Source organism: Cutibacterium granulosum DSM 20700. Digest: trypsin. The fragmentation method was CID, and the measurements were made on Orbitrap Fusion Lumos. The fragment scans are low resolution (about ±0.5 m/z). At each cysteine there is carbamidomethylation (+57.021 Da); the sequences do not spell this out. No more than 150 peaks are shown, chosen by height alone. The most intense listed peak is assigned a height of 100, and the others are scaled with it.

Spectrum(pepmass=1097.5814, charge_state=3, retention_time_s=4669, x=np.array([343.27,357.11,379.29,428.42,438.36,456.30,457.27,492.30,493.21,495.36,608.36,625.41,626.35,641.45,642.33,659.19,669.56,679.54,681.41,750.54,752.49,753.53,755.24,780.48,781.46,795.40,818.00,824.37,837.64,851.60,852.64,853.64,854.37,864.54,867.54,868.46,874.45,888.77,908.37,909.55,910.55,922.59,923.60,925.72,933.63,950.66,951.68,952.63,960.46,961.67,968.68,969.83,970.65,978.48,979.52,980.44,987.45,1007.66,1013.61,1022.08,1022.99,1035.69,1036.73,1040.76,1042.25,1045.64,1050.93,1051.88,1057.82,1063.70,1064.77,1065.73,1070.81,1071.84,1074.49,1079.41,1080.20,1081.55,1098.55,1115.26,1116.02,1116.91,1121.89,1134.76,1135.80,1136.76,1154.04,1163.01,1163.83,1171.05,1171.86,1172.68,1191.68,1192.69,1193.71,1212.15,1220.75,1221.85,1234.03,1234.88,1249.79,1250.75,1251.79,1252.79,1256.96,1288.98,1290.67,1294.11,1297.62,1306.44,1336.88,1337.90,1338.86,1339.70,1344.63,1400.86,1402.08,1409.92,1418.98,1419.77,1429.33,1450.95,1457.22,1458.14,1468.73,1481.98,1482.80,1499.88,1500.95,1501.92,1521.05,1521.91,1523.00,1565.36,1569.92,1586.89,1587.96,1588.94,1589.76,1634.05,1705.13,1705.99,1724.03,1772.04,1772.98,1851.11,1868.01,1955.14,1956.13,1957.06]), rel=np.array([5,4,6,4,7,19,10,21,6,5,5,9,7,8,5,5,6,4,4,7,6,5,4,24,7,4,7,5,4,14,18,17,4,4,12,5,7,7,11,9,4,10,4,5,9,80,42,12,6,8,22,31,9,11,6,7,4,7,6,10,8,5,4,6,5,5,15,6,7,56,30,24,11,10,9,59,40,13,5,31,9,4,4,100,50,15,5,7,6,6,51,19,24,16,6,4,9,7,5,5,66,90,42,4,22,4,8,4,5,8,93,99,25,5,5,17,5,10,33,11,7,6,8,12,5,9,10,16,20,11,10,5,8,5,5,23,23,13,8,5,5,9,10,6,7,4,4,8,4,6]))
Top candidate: LSGVVPQVAVIAGPCAGGASYSPALTDFIIMTK
Confidence: almost certain, 99%
Formula: C148H240N36O44S2
Theoretical neutral mass: 3289.7091 Da
Intensity explained: 45%
Backbone bonds with an ion: 20 of 32
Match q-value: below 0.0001
Source protein: Methylmalonyl-CoA carboxyltransferase (H641_04588, U1EZ43)
Protein's organism: Cutibacterium granulosum
Observed mass: 3289.722 Da
Residues the ladder does not order: L1-V5, P6-Q7, P14-A16, P23-A24, F28-I29, M31-K33
Matched peaks: b12 (1134.76), y12 (1336.88), b10 (950.66), y11 (1249.79), y21++ (1079.41), b11 (1063.70), b12 isotope (1135.80), b10 isotope (951.68), b11 isotope (1064.77), b13 (1191.68), b8 (780.48), y14 (1586.89), y14 isotope (1587.96), y8 (968.68), y4 (492.30), b5 (456.30), y13 (1499.88), b13 isotope (1192.69), y20++ (1050.93), b9 (851.60), y9 (1081.55), y7 (867.54), b21++ (978.48), y13-NH3 (1482.80), b10-NH3 (933.63), y11++ (625.41), y24++ (1220.75), b30++ (1457.22), b21 (1955.14), y17 isotope (1772.98), b5-H2O (438.36), b8 isotope (781.46), y6 (752.49), y23++ (1171.05), y3 (379.29), y4 isotope (493.21), y17 (1772.04), b18 (1634.05), y7 isotope (868.46), b19 (1705.13), b7 (681.41), b21 isotope (1956.13)